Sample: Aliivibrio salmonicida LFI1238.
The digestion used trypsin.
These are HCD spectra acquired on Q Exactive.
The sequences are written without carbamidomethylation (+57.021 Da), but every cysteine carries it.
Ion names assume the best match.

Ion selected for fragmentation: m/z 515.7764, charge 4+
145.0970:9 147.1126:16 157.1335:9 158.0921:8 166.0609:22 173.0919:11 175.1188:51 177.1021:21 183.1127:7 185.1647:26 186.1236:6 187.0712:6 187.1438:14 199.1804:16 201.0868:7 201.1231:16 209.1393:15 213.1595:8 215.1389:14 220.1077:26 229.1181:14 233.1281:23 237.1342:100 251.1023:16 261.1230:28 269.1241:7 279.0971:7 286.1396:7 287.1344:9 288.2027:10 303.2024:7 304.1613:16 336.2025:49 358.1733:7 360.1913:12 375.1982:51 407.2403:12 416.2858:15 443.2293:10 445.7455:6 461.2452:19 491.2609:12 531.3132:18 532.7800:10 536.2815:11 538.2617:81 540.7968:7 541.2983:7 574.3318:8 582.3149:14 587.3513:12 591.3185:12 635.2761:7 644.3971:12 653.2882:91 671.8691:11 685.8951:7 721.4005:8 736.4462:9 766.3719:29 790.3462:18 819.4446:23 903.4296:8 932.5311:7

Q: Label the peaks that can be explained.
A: 175.1188 y1 +R, 304.1613 y2 +E, 375.1982 y3 +A, 538.2617 y4 +Y, 653.2882 y5 +D, 766.3719 y6 +L, 237.1342 b2 +VH, 336.2025 b3 +V, 407.2403 b4 +A, 536.2815 b5 +E, 721.4005 b7 +GK, 491.2609 b9 2+ +PY, 540.7968 b10 2+ +V, 591.3185 b11 2+ +T, 158.0921 y1-NH3, 287.1344 y2-NH3, 358.1733 y3-NH3, 261.1230 y4-NH3 2+, 635.2761 y5-H2O, 582.3149 b11-H2O 2+, 209.1393 a2, 173.0919 int AE-CO, 183.1127 int VT-H2O, 186.1236 int GK, 187.0712 int EG, 187.1438 int TI-CO, 201.0868 int AE, 201.1231 int VT, 215.1389 int TI, 229.1181 int LD, 251.1023 int DY-CO, 279.0971 int DY, 360.1913 int PYV, 541.2983 b10 2+ 13C

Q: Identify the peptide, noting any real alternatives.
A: VHVAEGKPYVTILDYAER
Probability correct: 0.99

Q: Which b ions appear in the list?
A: b2, b3, b4, b5, b7, b9, b10 and b11.